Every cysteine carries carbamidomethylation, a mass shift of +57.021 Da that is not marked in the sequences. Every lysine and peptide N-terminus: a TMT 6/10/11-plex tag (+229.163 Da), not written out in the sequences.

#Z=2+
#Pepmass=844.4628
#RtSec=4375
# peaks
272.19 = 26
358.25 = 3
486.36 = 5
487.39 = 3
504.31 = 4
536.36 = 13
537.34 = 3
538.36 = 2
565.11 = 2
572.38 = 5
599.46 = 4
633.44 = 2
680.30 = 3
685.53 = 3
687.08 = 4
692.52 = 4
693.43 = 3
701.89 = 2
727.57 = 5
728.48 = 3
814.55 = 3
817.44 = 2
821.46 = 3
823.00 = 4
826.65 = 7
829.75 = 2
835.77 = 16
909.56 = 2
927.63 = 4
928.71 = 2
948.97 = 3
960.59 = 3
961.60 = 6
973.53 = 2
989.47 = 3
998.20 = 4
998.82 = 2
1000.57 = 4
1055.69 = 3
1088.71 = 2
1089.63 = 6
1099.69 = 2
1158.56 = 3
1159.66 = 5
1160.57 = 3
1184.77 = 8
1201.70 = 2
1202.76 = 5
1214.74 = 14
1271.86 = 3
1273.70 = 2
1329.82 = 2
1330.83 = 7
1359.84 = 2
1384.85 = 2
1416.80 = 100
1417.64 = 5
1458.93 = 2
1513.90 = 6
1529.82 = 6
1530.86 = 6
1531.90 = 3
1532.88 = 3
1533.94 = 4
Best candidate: QQIQSIQQ[+0.9840]SIER
Assignment confidence: very strong
Modifications: deamidation on Q8
Elemental formula: C68[13C]4H123N20[15N]O25
Calculated monoisotopic mass: 1686.9104 Da
Precursor error: +0.4 ppm
Matched intensity: 26%
Bonds covered: 11 of 11
Protein: NHP2-like protein 1 (SNU13, P55769)
Position in protein: 114-125
Organism: Homo sapiens
Assigned peaks:
m/z 358.25: b1
m/z 504.31: y4
m/z 536.36: y9-18^2
m/z 599.46: b3
m/z 633.44: y5
m/z 727.57: b4
m/z 814.55: b5
m/z 835.77: parent-18^2
m/z 909.56: b6-18
m/z 927.63: b6
m/z 928.71: b6 iso1
m/z 961.60: y8
m/z 1055.69: b7
m/z 1089.63: y9
m/z 1202.76: y10
m/z 1271.86: b9
m/z 1330.83: y11
m/z 1384.85: b10
m/z 1513.90: b11

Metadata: This one is from Homo sapiens. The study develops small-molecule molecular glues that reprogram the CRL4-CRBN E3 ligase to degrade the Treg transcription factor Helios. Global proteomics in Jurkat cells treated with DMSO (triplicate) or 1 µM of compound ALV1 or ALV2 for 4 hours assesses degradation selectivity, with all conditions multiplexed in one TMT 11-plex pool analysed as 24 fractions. The sample: run type: fraction series; strain: Jurkat; material: cells; health: T-cell acute lymphoblastic leukemia cell line; time: 4 hours; tmt channels: vehicle (DMSO) x3, ALV1 1 µM, ALV2 1 µM; fraction: 18. Proteins were digested with trypsin. Measured on Orbitrap Fusion Lumos (CID). Fragment masses are of low resolution, good to about 0.5 m/z.